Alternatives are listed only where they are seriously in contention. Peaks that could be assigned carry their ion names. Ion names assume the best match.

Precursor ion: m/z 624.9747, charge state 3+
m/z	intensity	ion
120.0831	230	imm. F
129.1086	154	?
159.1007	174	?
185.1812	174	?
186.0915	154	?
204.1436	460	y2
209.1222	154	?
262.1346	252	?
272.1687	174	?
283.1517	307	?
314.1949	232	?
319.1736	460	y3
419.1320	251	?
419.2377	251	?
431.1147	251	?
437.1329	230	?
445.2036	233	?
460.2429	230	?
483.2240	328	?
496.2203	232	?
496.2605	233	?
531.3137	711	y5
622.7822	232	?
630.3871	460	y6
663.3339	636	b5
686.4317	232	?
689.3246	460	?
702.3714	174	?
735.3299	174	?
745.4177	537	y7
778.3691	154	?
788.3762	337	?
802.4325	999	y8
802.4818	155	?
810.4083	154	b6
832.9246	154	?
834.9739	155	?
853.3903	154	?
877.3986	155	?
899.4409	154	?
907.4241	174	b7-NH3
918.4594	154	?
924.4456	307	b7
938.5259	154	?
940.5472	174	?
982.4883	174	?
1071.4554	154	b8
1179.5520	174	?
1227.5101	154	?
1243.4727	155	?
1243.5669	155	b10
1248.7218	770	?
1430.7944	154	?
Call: KGYWQFNM[Oxidation]GDVLVDGK
Conf.: 0.99
Formula: C85H125N21O25S
Error: +7.8 ppm
Explained intensity: 38%
Cleavages seen: 9 of 15

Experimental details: Organisms in this study: Arabidopsis thaliana and Zea mays. Proteins were proteolysed with trypsin. Spectra were acquired on TripleTOF 5600.